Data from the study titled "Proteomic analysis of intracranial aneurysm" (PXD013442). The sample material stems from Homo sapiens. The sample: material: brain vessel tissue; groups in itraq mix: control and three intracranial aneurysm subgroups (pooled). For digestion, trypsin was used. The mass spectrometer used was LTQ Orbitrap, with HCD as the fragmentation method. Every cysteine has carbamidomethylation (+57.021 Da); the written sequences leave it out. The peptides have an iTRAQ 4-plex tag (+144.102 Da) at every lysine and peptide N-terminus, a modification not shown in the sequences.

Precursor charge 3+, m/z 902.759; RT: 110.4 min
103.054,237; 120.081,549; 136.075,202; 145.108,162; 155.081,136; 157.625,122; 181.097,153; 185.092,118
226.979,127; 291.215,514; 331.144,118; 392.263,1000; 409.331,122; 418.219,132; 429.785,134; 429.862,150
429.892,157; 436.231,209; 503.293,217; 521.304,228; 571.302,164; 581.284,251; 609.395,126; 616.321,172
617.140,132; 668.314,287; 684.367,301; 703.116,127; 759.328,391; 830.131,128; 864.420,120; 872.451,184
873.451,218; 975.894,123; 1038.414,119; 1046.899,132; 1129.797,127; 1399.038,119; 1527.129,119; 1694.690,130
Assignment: FGSYCPTTCGIADFLSTYQ[+0.9840]TK
ID confidence: fairly confident
Other candidates: n/a
Bond coverage: 7 of 20; Protein: Fibrinogen gamma chain (FGG, P02679); Location: 41-61; Organism: Homo sapiens; Measured neutral mass: 2705.255 Da; Order not fixed by the main ion series: F1-S3, Y4-C5, P6-L15, S16-T17
Labelled peaks:
103.054,237 (?); 120.081,549 (immonium F); 136.075,202 (immonium Y); 145.108,162 (tag ion); 155.081,136 (?); 157.625,122 (?); 181.097,153 (?); 185.092,118 (?)
226.979,127 (?); 291.215,514 (y1); 331.144,118 (int(CGI)); 392.263,1000 (y2); 409.331,122 (?); 418.219,132 (b3-H2O); 429.785,134 (?); 429.862,150 (?)
429.892,157 (?); 436.231,209 (b3); 503.293,217 (y3-H2O); 521.304,228 (y3); 571.302,164 (?); 581.284,251 (b4-H2O); 609.395,126 (?); 616.321,172 (?)
617.140,132 (?); 668.314,287 (?); 684.367,301 (y4); 703.116,127 (?); 759.328,391 (b5); 830.131,128 (?); 864.420,120 (?); 872.451,184 (y6)
873.451,218 (?); 975.894,123 (?); 1038.414,119 (?); 1046.899,132 (?); 1129.797,127 (?); 1399.038,119 (?); 1527.129,119 (?); 1694.690,130 (?)